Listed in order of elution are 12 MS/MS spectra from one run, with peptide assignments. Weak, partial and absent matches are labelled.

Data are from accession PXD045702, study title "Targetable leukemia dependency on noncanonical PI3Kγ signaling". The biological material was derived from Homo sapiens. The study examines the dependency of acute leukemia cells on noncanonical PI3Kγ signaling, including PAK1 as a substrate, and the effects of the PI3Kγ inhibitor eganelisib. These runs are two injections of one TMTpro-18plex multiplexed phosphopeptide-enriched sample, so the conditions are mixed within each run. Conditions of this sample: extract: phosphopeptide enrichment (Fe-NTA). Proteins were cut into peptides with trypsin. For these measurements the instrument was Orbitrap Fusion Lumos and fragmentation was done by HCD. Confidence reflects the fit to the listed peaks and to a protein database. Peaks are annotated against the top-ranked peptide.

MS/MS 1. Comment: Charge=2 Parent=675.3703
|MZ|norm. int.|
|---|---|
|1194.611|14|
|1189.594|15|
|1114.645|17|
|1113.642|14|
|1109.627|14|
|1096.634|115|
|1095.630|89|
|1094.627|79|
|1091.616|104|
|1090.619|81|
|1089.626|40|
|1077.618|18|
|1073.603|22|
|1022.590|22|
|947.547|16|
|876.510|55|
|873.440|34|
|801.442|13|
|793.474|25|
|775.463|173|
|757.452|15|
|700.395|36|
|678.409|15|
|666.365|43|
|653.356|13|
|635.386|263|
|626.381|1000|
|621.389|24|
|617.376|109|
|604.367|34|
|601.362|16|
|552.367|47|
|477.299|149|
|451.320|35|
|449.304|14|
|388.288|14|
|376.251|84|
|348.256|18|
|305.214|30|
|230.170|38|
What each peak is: y1 451.320; y2 552.367; y5 873.440; b1 376.251; b2 477.299; y3-98 621.389; y4-98 678.409; y5-98 775.463; y6-98 876.510; b5-98 700.395; b6-98 801.442; a1 348.256; a2 449.304; precursor-98(2+) 626.381; precursor-18(2+) 666.365; tag ion 305.214
Ranking:
1. (+304.21)-ATPGS(+79.97)TK(+304.21), probability 99%
Modified residues: a TMTpro tag on the N-terminus, phosphorylation on S5 and a TMTpro tag on K7
Theoretical neutral mass: 1348.7249 Da
Protein match: DNA-directed RNA polymerase I subunit RPA34 (POLR1G, O15446)

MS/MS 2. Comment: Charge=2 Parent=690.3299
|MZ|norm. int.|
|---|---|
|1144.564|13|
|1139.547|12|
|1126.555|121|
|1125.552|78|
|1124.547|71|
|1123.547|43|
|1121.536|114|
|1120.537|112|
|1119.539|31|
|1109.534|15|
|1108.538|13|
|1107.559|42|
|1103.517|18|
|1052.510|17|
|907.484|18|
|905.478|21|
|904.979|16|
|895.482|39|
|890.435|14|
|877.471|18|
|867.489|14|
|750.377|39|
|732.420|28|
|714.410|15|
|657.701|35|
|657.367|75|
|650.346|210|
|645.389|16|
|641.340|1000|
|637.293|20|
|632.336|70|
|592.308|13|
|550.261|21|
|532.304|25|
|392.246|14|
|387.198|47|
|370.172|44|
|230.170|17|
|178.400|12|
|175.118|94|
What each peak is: y1 175.118; y3 387.198; y4 550.261; y5 637.293; y6 750.377; b1 392.246; y3-17 370.172; y8-98 890.435; b3-98 532.304; b4-98 645.389; b5-98 732.420; b6-98 895.482; b8-98 1107.559; precursor-98(2+) 641.340
Ranking:
1. (+304.21)-SAS(+79.97)LSYPDR, probability 95%
Modified residues: a TMTpro tag on the N-terminus and phosphorylation on S3
Theoretical neutral mass: 1378.6455 Da
Protein match: Metal transporter CNNM4 (CNNM4, Q6P4Q7)

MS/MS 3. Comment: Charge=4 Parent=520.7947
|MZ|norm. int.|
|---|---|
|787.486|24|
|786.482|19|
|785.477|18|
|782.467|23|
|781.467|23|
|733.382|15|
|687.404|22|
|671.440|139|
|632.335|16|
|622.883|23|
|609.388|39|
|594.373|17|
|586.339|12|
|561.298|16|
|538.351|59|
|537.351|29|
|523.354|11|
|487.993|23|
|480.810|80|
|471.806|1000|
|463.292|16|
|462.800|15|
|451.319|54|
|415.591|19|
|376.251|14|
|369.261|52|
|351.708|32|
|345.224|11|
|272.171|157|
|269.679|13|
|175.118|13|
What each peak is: y1 451.319; y2 538.351; y2(2+) 269.679; y3 609.388; b1(2+) 369.261; b5(2+) 586.339; b4-98(2+) 480.810; b5-98(2+) 537.351; b6-98(2+) 594.373; b7-98(2+) 622.883; b8-98(2+) 687.404
Ranking:
1. (+304.21)-K(+304.21)PS(+79.97)GLNGEASK(+304.21), probability 99%
Modified residues: a TMTpro tag on the N-terminus, a TMTpro tag on K1, phosphorylation on S3 and a TMTpro tag on K11
Theoretical neutral mass: 2079.1547 Da
Protein match: CD44 antigen (CD44, P16070)

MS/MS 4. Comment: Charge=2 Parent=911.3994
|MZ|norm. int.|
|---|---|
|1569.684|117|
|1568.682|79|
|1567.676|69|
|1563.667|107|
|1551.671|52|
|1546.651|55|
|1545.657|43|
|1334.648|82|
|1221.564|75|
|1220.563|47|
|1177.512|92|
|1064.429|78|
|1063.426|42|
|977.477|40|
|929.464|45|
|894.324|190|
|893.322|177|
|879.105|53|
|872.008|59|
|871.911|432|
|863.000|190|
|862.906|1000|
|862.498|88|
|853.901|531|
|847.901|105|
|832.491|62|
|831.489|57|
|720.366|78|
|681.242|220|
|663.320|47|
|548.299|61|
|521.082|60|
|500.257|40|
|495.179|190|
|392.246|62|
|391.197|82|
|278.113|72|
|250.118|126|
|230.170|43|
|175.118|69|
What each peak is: y1 175.118; y3 495.179; y5 681.242; y7 893.322; y9 1063.426; b1 392.246; b6 929.464; b3-98 548.299; b6-98 831.489; y7 iso1 894.324
Ranking:
1. (+304.21)-SSS(+79.97)LGIPDADC(+57.02)C(+57.02)R, probability 50%
2. (+304.21)-SS(+79.97)SLGIPDADC(+57.02)C(+57.02)R, probability 45%
The peaks do not settle the modification site.
Protein match: Mitogen-activated protein kinase kinase kinase kinase 1 (MAP4K1, Q92918)

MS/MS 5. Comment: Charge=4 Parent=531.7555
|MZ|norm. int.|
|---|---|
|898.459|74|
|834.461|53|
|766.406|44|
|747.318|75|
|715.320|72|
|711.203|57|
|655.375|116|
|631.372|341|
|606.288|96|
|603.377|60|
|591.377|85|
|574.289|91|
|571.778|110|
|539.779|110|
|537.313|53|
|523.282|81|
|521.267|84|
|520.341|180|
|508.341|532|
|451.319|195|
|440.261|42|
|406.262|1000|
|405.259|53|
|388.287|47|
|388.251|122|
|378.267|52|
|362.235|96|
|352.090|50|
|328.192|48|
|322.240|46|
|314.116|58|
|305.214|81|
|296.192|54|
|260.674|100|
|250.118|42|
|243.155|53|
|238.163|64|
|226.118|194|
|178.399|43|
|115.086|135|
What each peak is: y1 451.319; y2 508.341; y3 655.375; y3(2+) 328.192; y5 898.459; y7(2+) 571.778; y10(2+) 747.318; b1 406.262; b3 631.372; y3-64 591.377; y3-64(2+) 296.192; y4-17 766.406; y5-64 834.461; y7-64(2+) 539.779; y8-98(2+) 606.288; y10-64(2+) 715.320; a1 378.267; a3 603.377; internal PQ 226.118; internal PSS(+79.97) 352.090; internal PSS(+79.97)PM(+15.99)D 711.203; tag ion 305.214
Ranking:
1. (+304.21)-TPQPSS(+79.97)PM(+15.99)DQM(+15.99)GK(+304.21), probability 95%
2. (+304.21)-TPQPS(+79.97)SPM(+15.99)DQM(+15.99)GK(+304.21), probability 5%
The peaks do not settle the modification site.
Modified residues: a TMTpro tag on the N-terminus, phosphorylation on S6, oxidation on M8, oxidation on M11 and a TMTpro tag on K13
Theoretical neutral mass: 2122.9925 Da
Protein match: AT-rich interactive domain-containing protein 1A (ARID1A, O14497)

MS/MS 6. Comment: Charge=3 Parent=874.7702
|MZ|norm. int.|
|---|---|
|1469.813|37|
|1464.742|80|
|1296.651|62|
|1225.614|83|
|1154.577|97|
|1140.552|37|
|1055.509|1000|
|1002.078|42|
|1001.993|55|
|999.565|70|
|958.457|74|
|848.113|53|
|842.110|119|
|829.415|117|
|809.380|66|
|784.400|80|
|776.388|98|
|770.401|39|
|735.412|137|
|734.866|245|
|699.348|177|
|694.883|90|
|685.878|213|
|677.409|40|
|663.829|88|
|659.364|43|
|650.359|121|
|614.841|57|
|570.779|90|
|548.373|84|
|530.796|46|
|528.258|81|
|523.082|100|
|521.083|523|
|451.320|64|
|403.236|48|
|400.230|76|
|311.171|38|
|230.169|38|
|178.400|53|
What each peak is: y4 400.230; y9 829.415; y10 958.457; y11 1055.509; y11(2+) 528.258; y12 1154.577; y13 1225.614; y14 1296.651; y16 1464.742; b9(2+) 663.829; b10(2+) 699.348; b11(2+) 734.866; b12(2+) 784.400; b20(2+) 1140.552; b3-98 677.409; b4-98(2+) 403.236; b7-98(2+) 530.796; b7-18(2+) 570.779; b9-98(2+) 614.841; b10-98(2+) 650.359; b11-98(2+) 685.878; b12-98 1469.813; b12-98(2+) 735.412; precursor-98(3+) 842.110; internal PAAA 311.171
Ranking:
1. (+304.21)-RFS(+79.97)QGPTPAAAVPEGTAAEGAPR, probability 80%
2. (+304.21)-RFSQGPT(+79.97)PAAAVPEGTAAEGAPR, probability 15%
The peaks do not settle the modification site.
Protein match: tRNA-dihydrouridine(47) synthase [NAD(P)(+)]-like (DUS3L, Q96G46)

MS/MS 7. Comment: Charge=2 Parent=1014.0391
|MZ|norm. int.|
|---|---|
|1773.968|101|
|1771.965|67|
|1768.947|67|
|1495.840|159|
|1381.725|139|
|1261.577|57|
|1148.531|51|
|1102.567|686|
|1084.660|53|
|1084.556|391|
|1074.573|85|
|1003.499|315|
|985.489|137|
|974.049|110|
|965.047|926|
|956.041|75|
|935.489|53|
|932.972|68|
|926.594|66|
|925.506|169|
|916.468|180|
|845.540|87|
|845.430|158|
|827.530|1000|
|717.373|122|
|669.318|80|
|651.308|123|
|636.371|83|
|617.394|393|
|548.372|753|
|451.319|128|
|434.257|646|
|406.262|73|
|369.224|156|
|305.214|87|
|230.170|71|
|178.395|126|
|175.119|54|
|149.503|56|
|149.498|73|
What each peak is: y1 451.319; y2 548.372; y5 925.506; b1 434.257; b4 717.373; b5 845.430; b6 916.468; b7 1003.499; b8 1102.567; y3-98 617.394; y5-98 827.530; y6-98 926.594; y8-98 1084.660; y12-98 1495.840; b7-18 985.489; b8-18 1084.556; b11-98 1381.725; a1 406.262; a8 1074.573; precursor-98(2+) 965.047; tag ion 305.214
Ranking:
1. (+304.21)-EPGEQASVPLS(+79.97)PK(+304.21), probability 99%
Modified residues: a TMTpro tag on the N-terminus, phosphorylation on S11 and a TMTpro tag on K13
Theoretical neutral mass: 2026.0633 Da
Protein match: Huntingtin (HTT, P42858)

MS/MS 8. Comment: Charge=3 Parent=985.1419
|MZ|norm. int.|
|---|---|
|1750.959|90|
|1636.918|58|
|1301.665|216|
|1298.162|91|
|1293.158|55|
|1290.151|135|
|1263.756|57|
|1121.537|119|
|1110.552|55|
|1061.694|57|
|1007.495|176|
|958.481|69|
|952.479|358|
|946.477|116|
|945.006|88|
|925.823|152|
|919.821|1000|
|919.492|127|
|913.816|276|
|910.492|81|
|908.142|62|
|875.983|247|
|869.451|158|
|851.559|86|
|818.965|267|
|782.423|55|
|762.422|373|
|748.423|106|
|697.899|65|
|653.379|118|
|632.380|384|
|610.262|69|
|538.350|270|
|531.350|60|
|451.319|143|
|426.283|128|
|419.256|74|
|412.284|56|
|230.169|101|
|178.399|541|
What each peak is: y1 451.319; y2 538.350; y3 653.379; y4 782.423; y5 869.451; b1 419.256; b2 851.559; b2(2+) 426.283; b4 1061.694; b4(2+) 531.350; b6 1263.756; b6(2+) 632.380; b7(2+) 697.899; b8(2+) 762.422; b9 1636.918; b9(2+) 818.965; b10 1750.959; b10(2+) 875.983; y8-98(2+) 610.262; b11-98(2+) 910.492; precursor-98(3+) 952.479
Ranking:
1. (+304.21)-NK(+304.21)PLSDMELNS(+79.97)S(+79.97)SEDSK(+304.21), probability 90%
2. (+304.21)-NK(+304.21)PLSDMELNS(+79.97)SS(+79.97)EDSK(+304.21), probability 5%
The peaks do not settle the modification site.
Modified residues: a TMTpro tag on the N-terminus, a TMTpro tag on K2, phosphorylation on S11, phosphorylation on S12 and a TMTpro tag on K17
Theoretical neutral mass: 2952.4010 Da
Protein match: Zinc finger protein 609 (ZNF609, O15014)

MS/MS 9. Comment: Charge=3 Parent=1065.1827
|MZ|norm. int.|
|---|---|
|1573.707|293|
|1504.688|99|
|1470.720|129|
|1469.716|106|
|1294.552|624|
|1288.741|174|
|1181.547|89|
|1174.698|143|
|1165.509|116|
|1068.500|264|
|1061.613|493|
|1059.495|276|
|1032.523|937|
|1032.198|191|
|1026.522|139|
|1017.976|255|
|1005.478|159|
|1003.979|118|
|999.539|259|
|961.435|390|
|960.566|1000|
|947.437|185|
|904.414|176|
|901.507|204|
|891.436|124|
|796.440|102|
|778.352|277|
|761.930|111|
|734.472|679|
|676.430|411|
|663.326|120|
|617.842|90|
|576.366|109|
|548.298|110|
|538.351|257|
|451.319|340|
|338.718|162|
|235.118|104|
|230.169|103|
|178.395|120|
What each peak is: y1 451.319; y2 538.351; y4 734.472; y6 960.566; y7 1061.613; y8 1174.698; y9 1288.741; y11(2+) 761.930; b2 548.298; b3 663.326; b4 778.352; b5 891.436; b6 1005.478; b7 1165.509; b8 1294.552; b10 1504.688; y12-98(2+) 796.440; y14-98(2+) 901.507; b11-98 1573.707; b13-98(2+) 904.414; b14-98(2+) 961.435; b15-98(2+) 1017.976; b16-98(2+) 1068.500; b18-98(2+) 1181.547; precursor-98(3+) 1032.523; internal PH 235.118
Ranking:
1. (+304.21)-QDDDLNC(+57.02)EPLS(+79.97)PHNITPEPVSK(+304.21), probability 99%
Modified residues: a TMTpro tag on the N-terminus, carbamidomethylation on C7, phosphorylation on S11 and a TMTpro tag on K22
Theoretical neutral mass: 3192.5296 Da
Protein match: Activating transcription factor 7-interacting protein 1 (ATF7IP, Q6VMQ6)

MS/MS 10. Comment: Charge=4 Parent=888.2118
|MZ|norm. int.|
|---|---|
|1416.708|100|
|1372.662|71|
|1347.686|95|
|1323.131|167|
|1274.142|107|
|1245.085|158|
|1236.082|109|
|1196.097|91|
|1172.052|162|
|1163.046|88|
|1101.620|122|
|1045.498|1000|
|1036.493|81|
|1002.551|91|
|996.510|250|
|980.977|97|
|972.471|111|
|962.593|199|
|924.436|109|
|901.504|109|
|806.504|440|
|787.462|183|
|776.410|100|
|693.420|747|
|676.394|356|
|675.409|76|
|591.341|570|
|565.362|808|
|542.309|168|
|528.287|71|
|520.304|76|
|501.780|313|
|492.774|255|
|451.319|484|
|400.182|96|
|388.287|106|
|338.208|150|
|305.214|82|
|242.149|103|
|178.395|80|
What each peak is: y1 451.319; y2 565.362; y3 693.420; y4 806.504; y6 962.593; b2 520.304; b3 591.341; b5 787.462; b6 901.504; b7 1002.551; b8 1101.620; b10 1347.686; b14(2+) 924.436; b15(2+) 980.977; b16(2+) 1045.498; b20(2+) 1245.085; b22(2+) 1323.131; b23(2+) 1372.662; y3-18 675.409; y3-17 676.394; b11-98 1416.708; b15-17(2+) 972.471; b16-98(2+) 996.510; b16-18(2+) 1036.493; b19-18(2+) 1172.052; b20-98(2+) 1196.097; b20-18(2+) 1236.082; b22-98(2+) 1274.142; internal IQ 242.149; internal PSSQ 400.182; tag ion 305.214
Ranking:
1. (+304.21)-NTAPVNTVMDS(+79.97)PVHLEPSSQVGVIQNK(+304.21), probability 99%
Modified residues: a TMTpro tag on the N-terminus, phosphorylation on S11 and a TMTpro tag on K27
Theoretical neutral mass: 3548.8195 Da
Protein match: Ankyrin repeat domain-containing protein 12 (ANKRD12, Q6UB98)

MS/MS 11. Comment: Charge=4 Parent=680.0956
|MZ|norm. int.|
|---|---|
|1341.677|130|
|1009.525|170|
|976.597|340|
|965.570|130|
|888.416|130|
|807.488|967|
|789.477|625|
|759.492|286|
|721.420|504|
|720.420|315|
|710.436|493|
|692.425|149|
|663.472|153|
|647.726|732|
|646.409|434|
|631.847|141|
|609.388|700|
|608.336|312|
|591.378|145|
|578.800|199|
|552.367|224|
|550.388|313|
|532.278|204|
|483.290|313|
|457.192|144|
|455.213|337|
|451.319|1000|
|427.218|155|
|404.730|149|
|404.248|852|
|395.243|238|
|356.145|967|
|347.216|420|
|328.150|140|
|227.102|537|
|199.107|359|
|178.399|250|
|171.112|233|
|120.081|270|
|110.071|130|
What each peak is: y1 451.319; y2 552.367; y3 609.388; y4 710.436; y5 807.488; y5(2+) 404.248; y3-18 591.378; y4-18 692.425; y5-18 789.477; y5-18(2+) 395.243; b3-98 608.336; b4-98 721.420; b5-18 888.416; b7-98 1009.525; internal TP-28 171.112; internal TP 199.107; internal PE 227.102; internal TPE 328.150; internal PEE 356.145; internal EVPT 427.218; internal PEEV 455.213; internal TPEE 457.192; immonium F 120.081
Ranking:
1. (+304.21)-SFS(+79.97)LSSNFTTPEEVPTGTK(+304.21), probability 65%
2. (+304.21)-S(+79.97)FSLSSNFTTPEEVPTGTK(+304.21), probability 20%
The peaks do not settle the modification site.
Protein match: Zinc finger protein with KRAB and SCAN domains 1 (ZKSCAN1, P17029)

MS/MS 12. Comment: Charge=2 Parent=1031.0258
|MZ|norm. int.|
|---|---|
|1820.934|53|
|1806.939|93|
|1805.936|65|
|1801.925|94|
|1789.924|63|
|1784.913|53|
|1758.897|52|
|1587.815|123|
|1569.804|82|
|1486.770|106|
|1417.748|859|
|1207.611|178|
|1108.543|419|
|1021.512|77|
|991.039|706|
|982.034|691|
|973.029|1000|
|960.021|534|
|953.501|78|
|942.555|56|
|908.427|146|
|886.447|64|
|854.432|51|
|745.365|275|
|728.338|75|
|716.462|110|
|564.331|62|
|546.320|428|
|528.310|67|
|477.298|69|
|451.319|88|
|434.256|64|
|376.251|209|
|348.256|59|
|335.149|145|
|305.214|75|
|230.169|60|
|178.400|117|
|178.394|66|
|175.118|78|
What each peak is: y1 175.118; y2 335.149; y6 745.365; y7 908.427; y8 1021.512; y9 1108.543; y10 1207.611; y12 1417.748; b1 376.251; b2 477.298; b5 854.432; b6 953.501; y6-17 728.338; y13-98 1486.770; y14-98 1587.815; b3-98 546.320; b7-98 942.555; a1 348.256; precursor-98(2+) 982.034; tag ion 305.214
Ranking:
1. (+304.21)-ATS(+79.97)PLVSLYPALEC(+57.02)R, probability 99%
Modified residues: a TMTpro tag on the N-terminus, phosphorylation on S3 and carbamidomethylation on C14
Theoretical neutral mass: 2060.0338 Da
Protein match: OTU domain-containing protein 5 (OTUD5, Q96G74)